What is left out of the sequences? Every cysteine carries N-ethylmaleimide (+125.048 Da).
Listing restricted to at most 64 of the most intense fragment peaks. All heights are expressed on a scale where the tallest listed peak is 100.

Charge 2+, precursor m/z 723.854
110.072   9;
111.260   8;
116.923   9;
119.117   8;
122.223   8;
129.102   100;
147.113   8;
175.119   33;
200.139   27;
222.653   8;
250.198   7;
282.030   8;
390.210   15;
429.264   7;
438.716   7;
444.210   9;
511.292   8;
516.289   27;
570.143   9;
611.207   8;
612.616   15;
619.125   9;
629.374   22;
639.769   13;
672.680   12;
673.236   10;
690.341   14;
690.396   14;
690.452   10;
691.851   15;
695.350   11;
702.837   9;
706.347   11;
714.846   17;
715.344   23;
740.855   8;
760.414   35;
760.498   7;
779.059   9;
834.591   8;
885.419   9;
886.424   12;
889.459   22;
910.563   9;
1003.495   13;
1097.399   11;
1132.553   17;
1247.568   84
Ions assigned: 175.119 is y1+ | 516.289 is y4+ | 629.374 is y5+ | 760.414 is y6+ | 889.459 is y7+ | 1003.495 is y8+ | 1132.553 is y9+ | 1247.568 is y10+ | 200.139 is b2+ | 444.210 is b4+ | 714.846 is precursor-H2O++ | 715.344 is precursor-NH3++
Likeliest peptide: AKDENEMLNQVR
Confidence: secure, 99%
Modified residues: none
Monoisotopic mass: 1445.6933 Da
Intensity explained: 43%
Cleavages seen: 8 of 11
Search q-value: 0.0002
Neutral mass: 1445.693 Da
Residues whose order the peaks leave open: A1-K2, N9-V11

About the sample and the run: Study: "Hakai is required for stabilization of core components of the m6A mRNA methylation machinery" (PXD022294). The biological material was derived from Drosophila melanogaster. Recorded for this sample: strain: S2R+; material: cells; genotype: control knockdown (lacZ dsRNA). The peptides come from proteins digested with trypsin. Instrument: Q Exactive Plus (fragmentation by HCD).